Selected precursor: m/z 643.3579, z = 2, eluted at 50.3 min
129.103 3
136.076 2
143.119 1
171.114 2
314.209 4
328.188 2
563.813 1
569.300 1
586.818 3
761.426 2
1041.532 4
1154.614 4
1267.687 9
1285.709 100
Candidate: RPRDKQMELL
Confidence in the match: 0.90
Modified residues: none; Chemical formula: C54H96N18O16S; Precursor error: +3.1 ppm; Share of listed intensity explained: 80%; Cleavages seen: 3 of 9; Protein match: Protein HTATIP2 (HTATIP2, Q9BUP3); Organism: Homo sapiens; Observed mass: 1284.701 Da
Fragment annotation:
761.426,y6
1041.532,b8
1154.614,b9
569.300,b9-NH3^2
1285.709,precursor

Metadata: This sample is of Homo sapiens origin. Recorded for this sample: material: lung tumor tissue; clinical group: non-small cell lung carcinoma; extract: MHC class I immunoprecipitation (W6/32), eluted peptides. The experiment did not involve protease digestion of the sample. Source instrument: orbitrap.